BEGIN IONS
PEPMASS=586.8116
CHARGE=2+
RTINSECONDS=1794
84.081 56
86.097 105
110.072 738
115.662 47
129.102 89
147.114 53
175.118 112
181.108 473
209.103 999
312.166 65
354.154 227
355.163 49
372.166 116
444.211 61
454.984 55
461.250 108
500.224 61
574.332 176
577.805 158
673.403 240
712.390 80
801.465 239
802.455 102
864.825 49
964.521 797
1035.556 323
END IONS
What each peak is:
175.118,y1
461.250,y4
574.332,y5
673.403,y6
801.465,y7
964.521,y8
1035.556,y9
209.103,b2
372.166,b3
500.224,b4
712.390,b6
354.154,b3-H2O
181.108,a2
577.805,precursor-H2O++
86.097,imm L/I
110.072,imm H
Proposed peptide: HAYQVIANTR
Estimated probability: 99%
Modified residues: none | Theoretical neutral mass: 1171.6098 Da | Mass error: -1.0 ppm | Intensity explained: 89% | Protein match: Histidine ammonia-lyase (hutH, A0ABM5M2N5)

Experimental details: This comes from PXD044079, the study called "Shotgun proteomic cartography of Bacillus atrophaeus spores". The analysed material came from Bacillus atrophaeus ATCC 9372. Conditions of this sample: strain: ATCC 9372; material: spores; extract: SDS-PAGE single band, trypsin digest. Cleavage enzyme: trypsin. Acquisition instrument: Q Exactive HF.